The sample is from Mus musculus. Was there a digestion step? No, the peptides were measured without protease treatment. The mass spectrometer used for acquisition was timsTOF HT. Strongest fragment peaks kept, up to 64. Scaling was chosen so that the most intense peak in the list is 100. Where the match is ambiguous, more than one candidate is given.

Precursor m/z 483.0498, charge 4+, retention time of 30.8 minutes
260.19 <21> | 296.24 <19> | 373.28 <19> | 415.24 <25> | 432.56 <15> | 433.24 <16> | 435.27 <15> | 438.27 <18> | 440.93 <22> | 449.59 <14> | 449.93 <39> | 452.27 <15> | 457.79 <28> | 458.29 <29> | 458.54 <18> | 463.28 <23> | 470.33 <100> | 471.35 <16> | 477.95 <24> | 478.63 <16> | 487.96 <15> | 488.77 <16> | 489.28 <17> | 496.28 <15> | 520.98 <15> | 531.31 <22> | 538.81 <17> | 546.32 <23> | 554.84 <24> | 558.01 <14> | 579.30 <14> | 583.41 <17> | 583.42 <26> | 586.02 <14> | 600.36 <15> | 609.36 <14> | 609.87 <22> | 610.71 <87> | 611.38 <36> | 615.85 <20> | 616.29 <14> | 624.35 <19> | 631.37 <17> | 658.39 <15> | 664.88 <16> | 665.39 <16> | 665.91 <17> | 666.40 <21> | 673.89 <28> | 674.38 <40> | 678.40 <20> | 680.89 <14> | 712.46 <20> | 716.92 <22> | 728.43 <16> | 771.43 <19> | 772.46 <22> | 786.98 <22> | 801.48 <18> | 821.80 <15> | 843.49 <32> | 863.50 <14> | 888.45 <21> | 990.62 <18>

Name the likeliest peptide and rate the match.
VPRKGQYIFKEIPLLK [99%]

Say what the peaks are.
260.19 (y2); 373.28 (y3); 470.33 (y4); 583.42 (y5); 712.46 (y6); 610.71 (y15+++); 666.40 (b6); 415.24 (b7++); 609.36 (b10++); 673.89 (b11++); 449.59 (b11+++); 600.36 (b10-H2O++); 664.88 (b11-H2O++); 674.38 (b11++ iso1)

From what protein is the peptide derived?
Glutathione S-transferase kappa 1 (Gstk1, Q9DCM2), residues 59 to 74.